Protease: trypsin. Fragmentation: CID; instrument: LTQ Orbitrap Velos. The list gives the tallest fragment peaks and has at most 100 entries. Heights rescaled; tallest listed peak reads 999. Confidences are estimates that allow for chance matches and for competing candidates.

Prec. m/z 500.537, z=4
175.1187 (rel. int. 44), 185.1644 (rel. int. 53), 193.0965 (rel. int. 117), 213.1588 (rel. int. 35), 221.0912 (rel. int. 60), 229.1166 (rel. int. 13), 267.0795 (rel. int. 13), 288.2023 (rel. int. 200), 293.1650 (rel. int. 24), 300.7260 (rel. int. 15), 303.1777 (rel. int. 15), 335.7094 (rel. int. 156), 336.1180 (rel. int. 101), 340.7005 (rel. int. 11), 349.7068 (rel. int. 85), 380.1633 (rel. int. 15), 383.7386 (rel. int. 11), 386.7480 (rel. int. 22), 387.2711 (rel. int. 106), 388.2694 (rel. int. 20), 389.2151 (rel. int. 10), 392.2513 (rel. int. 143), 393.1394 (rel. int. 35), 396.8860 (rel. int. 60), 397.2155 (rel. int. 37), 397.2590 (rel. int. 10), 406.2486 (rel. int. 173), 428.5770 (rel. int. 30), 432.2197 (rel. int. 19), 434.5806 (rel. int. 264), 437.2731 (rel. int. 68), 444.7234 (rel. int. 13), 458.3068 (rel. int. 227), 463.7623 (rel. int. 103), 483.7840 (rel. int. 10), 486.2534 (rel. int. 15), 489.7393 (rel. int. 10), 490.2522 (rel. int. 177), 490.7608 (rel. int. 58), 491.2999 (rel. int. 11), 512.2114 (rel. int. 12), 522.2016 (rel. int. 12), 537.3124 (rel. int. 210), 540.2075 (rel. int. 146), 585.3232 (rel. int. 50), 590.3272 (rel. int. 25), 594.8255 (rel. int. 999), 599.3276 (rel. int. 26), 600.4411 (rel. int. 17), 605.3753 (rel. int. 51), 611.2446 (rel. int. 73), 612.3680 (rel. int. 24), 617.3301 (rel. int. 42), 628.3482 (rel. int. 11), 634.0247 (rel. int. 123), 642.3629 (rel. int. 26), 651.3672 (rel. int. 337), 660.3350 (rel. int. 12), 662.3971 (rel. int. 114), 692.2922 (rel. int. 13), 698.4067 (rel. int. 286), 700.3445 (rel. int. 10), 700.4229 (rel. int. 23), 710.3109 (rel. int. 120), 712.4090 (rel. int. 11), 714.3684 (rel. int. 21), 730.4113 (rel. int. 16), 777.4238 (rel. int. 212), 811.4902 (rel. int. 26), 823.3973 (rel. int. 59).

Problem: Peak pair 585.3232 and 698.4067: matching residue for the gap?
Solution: The gap comes to 113.0835. The residue that fits is leucine or isoleucine (L/I), residue mass 113.0841.

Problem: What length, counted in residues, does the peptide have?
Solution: 18 residues long.

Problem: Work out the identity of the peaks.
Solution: 600.4411: y5, 300.7260: y5++, 386.7480: y7++, 437.2731: y8++, 537.3124: y10++, 594.8255: y11++, 396.8860: y11+++, 651.3672: y12++, 434.5806: y12+++, 634.0247: y17+++, 213.1588: b2, 585.3232: b5, 293.1650: b5++, 698.4067: b6, 349.7068: b6++, 811.4902: b7, 406.2486: b7++, 463.7623: b8++, 700.3445: b13++, 642.3629: y12-H2O++, 340.7005: b6-H2O++, 185.1644: a2, 229.1166: internal DI, 486.2534: internal IKED

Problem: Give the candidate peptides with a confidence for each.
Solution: VIKEDILDAETGDVILKK - firm